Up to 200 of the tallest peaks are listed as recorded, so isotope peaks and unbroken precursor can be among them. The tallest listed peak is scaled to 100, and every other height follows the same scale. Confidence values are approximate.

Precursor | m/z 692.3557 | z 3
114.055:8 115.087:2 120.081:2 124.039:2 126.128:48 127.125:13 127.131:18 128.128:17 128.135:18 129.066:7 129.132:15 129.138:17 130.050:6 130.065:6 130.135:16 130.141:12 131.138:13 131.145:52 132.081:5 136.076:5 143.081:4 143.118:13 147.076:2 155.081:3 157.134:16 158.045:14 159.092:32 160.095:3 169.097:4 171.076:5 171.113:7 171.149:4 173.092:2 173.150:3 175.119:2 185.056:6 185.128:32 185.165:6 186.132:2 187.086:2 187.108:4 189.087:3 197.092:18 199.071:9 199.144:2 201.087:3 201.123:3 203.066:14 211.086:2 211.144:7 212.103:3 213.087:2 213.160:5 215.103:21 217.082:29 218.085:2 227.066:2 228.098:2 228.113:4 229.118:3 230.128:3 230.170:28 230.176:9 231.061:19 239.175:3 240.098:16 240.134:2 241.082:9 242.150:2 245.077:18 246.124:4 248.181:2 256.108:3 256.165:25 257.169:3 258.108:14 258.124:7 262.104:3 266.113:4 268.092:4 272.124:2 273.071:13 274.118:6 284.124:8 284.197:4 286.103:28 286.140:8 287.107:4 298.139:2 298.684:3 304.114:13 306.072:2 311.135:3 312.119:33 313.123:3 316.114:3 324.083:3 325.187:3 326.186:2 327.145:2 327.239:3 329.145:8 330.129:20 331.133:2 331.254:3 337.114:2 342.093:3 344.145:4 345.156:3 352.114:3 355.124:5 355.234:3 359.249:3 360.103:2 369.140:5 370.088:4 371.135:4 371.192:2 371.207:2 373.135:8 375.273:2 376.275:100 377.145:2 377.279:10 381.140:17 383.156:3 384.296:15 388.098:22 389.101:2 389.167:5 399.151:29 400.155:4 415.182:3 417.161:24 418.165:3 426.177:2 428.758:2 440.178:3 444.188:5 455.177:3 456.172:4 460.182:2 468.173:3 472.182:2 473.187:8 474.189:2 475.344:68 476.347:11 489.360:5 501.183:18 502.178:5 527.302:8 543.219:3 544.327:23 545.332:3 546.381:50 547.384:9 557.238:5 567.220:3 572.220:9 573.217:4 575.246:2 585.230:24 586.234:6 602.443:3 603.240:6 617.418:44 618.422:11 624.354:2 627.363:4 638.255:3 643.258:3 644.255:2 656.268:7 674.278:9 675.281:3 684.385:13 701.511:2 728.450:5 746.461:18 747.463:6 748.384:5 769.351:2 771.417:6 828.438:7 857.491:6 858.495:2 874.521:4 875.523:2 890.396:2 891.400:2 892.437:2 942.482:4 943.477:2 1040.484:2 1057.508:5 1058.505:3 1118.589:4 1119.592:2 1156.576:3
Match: (+42.01)-ATDSWALAVDEQEAAVK(+229.16) [confident]
Calculated monoisotopic mass: 2074.0422 Da; Cleavages seen: 13 of 16; Taxon: Homo sapiens; Measured neutral mass: 2074.045 Da
Explained peaks:
  376.275 y1
  475.344 y2
  131.145 reporter
  546.381 y3
  126.128 reporter
  617.418 y4
  312.119 b3-H2O
  159.092 imm(W)
  185.128 int. AL
  399.151 b4-H2O
  217.082 int. TD
  286.103 int. TDS-H2O
  230.170 tag ion
  256.165 int. ALA
  417.161 b4
  585.230 b5-H2O
  215.103 b2
  330.129 b3
  127.131 reporter
  197.092 b2-H2O
  746.461 y5
  245.077 int. DE
  128.135 reporter
  128.128 reporter
  129.138 reporter
  240.098 int. EQ-H2O
  157.134 int. AL-CO
  130.135 reporter
  129.132 reporter
  203.066 int. DS
  258.108 int. EQ
  127.125 reporter
  131.138 reporter
  304.114 int. TDS
  143.118 int. AV-CO
  130.141 reporter
  476.347 y2 iso1
  618.422 y4 iso1
  377.279 y1 iso1
  547.384 y3 iso1
  199.071 int. TD-H2O
  674.278 b6
  114.055 b1
  329.145 int. QEA
  373.135 int. DEQ
  286.140 int. AVD
  258.124 int. WA
  171.113 int. AV
  656.268 b6-H2O
  586.234 b5-H2O iso1
  603.240 b5
  747.463 y5 iso1
  185.056 int. DS-H2O
  857.491 y6-NH3
  274.118 int. SW
  355.124 int. DEQ-H2O
  389.167 a4
  728.450 y5-H2O
  502.178 int. DEQE
  874.521 y6
  1118.589 y8
  143.081 int. AA
  187.108 a2
  284.197 int. LAV
  400.155 b4-H2O iso1
  246.124 int. SW-CO
  344.145 int. VDE
  287.107 int. TDS-H2O iso1
  313.123 b3-H2O iso1
  418.165 b4 iso1
  256.108 int. SW-H2O
  311.135 int. QEA-H2O
  345.156 int. SWA
  415.182 int. AVDE
  359.249 y1-NH3
  355.234 int. ALAV
  189.087 int. TD-CO
  201.087 int. EA
  675.281 b6 iso1
  230.128 int. WA-CO
  257.169 int. ALA iso1
  160.095 imm(W) iso1
  371.192 int. EAAV
  875.523 y6 iso1
  428.758 y6-H2O++
  1119.592 y8 iso1
  218.085 int. TD iso1
  769.351 b7-H2O
  371.207 int. WAL
  575.246 a5
  186.132 int. AL iso1
  242.150 int. AAV
  272.124 int. EAA
  227.066 int. DE-H2O
  327.145 int. SWA-H2O
  858.495 y6-NH3 iso1
  460.182 int. DSWA
  115.087 int. AA-CO
  173.092 int. EA-CO
  331.133 b3 iso1

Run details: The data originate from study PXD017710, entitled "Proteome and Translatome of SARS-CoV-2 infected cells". Sample: Homo sapiens. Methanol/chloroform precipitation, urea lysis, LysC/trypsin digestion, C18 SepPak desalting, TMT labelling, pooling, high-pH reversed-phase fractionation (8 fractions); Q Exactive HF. The sample: run type: fraction series; material: cells; fraction: 1. Cleavage enzyme: trypsin. Instrument: Q Exactive HF, HCD.